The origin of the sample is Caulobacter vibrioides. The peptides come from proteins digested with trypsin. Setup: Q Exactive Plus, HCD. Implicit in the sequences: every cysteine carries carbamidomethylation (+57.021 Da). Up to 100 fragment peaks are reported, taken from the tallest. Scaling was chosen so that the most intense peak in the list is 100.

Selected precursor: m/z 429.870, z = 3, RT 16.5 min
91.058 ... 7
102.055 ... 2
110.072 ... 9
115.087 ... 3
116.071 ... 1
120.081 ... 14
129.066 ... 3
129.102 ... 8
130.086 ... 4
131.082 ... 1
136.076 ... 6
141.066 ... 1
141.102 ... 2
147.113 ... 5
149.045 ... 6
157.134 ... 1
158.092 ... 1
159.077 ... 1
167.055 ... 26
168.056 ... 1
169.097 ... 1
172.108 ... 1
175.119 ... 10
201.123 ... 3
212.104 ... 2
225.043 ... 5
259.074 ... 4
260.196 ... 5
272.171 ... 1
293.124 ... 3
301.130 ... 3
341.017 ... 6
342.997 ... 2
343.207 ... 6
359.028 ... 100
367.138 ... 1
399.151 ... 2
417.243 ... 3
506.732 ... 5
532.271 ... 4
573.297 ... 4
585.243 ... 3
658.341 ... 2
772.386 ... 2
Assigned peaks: y1 (147.113), y2 (260.196), y6 (658.341), y7 (772.386), y1-H2O (129.102), y1-NH3 (130.086), immonium H (110.072), immonium Y (136.076)
Best hit: TNYHNPADDLK [probable, 90%]
PTMs: none; Molecular formula: C55H82N16O20; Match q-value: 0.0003; Protein: Aminopeptidase (CCNA_02933, A0A0H3CBT6); Protein's organism: Caulobacter vibrioides; Observed mass: 1286.588 Da; Stretches of unproven order: T1-H4, P6-D9